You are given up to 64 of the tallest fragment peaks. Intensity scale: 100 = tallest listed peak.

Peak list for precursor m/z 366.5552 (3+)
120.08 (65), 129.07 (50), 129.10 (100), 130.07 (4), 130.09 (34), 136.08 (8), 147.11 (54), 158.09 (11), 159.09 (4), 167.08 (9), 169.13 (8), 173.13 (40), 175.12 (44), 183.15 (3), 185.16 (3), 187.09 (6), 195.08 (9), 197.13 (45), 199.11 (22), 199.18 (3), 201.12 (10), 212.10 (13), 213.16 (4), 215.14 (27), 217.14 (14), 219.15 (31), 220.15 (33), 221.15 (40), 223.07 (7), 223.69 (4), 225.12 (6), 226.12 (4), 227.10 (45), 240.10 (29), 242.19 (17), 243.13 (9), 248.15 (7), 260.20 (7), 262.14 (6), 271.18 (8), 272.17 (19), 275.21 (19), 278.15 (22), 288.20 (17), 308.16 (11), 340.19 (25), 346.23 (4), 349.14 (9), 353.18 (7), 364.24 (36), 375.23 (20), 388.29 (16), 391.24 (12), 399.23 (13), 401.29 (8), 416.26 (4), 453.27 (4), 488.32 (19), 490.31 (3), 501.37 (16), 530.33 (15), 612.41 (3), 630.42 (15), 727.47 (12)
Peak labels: y_1 (147.11), y_2 (275.21), y_3 (388.29), y_4 (501.37), y_5 (630.42), y_6 (727.47), y_6(2+) (364.24), y_1-H2O (129.10), y_1-NH3 (130.09), y_5-H2O (612.41), b_2-H2O (240.10), b_3-H2O (353.18), internal-LPE (340.19), internal-LPEI (453.27)
Rank 1: EQLPEILKK
Confidence in the match: 0.99
PTMs: none
Molecular formula: C50H88N12O15
Theoretical neutral mass: 1096.6492 Da
Precursor error: -4.9 ppm
Matched intensity: 31%
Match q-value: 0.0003
Precursor neutral mass: 1096.644 Da
Stretches of unproven order: E1-L3

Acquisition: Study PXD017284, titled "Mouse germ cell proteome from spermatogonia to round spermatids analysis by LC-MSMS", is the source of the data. The specimen is from Mus musculus. Conditions of this sample: material: male germ cells; fraction: fraction 2. The digesting enzyme was trypsin. Instrument and fragmentation method: Q Exactive HF, HCD.